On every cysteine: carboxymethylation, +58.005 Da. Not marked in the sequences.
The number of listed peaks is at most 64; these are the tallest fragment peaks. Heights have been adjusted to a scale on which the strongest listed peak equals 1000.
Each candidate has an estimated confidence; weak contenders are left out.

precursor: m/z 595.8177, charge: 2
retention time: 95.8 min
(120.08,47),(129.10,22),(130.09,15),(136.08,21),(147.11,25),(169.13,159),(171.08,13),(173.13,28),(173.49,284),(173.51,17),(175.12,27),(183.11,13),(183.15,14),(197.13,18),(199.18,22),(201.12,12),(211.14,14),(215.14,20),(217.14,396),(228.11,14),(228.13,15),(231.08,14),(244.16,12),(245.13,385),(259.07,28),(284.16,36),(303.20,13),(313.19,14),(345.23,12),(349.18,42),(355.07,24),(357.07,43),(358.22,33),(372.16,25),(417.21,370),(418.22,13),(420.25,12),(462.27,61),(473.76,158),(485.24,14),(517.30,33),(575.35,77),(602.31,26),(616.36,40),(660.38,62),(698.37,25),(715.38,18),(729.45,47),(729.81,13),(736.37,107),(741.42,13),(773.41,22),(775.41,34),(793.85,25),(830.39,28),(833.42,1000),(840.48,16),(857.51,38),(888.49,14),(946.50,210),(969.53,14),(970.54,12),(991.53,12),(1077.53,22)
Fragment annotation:
- int. IS-CO, 173.13
- y1, 175.12
- int. IS-H2O, 183.11
- int. LP-CO, 183.15
- int. IS, 201.12
- int. LP, 211.14
- a2, 217.14
- int. PC-CO, 231.08
- b2, 245.13
- int. PC, 259.07
- y3, 349.18
- b3, 358.22
- int. LPC, 372.16
- y7++, 417.21
- y4, 462.27
- y8++, 473.76
- int. LPCL, 485.24
- y5, 575.35
- y6, 736.37
- y7, 833.42
- y8, 946.50
- y9, 1077.53
Candidates:
  LMLPCLISSR (high)
PTMs: only the fixed ones; Mass error: +0.8 ppm; Intensity explained: 69%; Observed mass: 1189.621 Da

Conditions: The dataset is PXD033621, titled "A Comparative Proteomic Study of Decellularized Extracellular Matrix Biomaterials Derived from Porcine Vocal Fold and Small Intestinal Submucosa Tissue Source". The analysed material came from Sus scrofa. Sample conditions: material: vocal fold; treatment: native (not decellularized). The protease used was trypsin. Spectra were acquired on Orbitrap Fusion.